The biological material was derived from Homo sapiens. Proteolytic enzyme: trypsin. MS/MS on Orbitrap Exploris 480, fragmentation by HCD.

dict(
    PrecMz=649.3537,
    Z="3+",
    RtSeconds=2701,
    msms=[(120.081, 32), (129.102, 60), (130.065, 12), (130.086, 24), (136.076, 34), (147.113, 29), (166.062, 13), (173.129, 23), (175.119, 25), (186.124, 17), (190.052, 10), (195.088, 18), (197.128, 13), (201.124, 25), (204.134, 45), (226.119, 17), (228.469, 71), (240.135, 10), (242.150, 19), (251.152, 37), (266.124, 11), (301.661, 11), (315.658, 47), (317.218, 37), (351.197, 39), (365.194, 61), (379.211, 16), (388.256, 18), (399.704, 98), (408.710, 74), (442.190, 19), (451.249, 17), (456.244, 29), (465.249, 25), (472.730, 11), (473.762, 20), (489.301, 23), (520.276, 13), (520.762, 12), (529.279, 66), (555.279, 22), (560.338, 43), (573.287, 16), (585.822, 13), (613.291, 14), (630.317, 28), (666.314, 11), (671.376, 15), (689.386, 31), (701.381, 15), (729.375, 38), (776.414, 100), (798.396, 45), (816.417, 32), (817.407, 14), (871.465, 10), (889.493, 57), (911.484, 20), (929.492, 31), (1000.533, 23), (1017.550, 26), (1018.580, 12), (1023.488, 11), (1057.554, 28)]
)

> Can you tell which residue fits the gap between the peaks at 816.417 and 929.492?
Spacing 113.075 -> leucine or isoleucine (L/I), residue mass 113.084.

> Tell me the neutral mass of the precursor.
1945.039 Da, found by subtracting 1.00728 from the m/z and multiplying the difference by 3.

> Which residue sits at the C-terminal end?
Residue: lysine (K).

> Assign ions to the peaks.
y1 = 147.11; y2 = 204.13; y3 = 317.22; y4 = 388.26; y5 = 489.30; y6 = 560.34; y7 = 689.39; y8 = 776.41; y9 = 889.49; y10 = 1017.55; b2 = 251.15; b3 = 379.21; b5 = 630.32; b5^2+ = 315.66; b6 = 729.38; b6^2+ = 365.19; b7 = 816.42; b7^2+ = 408.71; b8 = 929.49; b8^2+ = 465.25; b9 = 1057.55; b9^2+ = 529.28; b10^2+ = 585.82; y1-H2O = 129.10; y1-NH3 = 130.09; y2-H2O = 186.12; y7-H2O = 671.38; y10-NH3 = 1000.53; b5-NH3 = 613.29; b7-H2O = 798.40; b7-H2O^2+ = 399.70; b8-H2O = 911.48; b8-H2O^2+ = 456.24; b9-H2O^2+ = 520.28; b9-NH3^2+ = 520.76; a6 = 701.38; int SL-CO = 173.13; int SL = 201.12; int LQ = 242.15; int HQ = 266.12

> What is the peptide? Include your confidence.
#1 LHQHNVSLQLSEATALGK (secure, 99%)

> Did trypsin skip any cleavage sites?
Missed cleavages: none.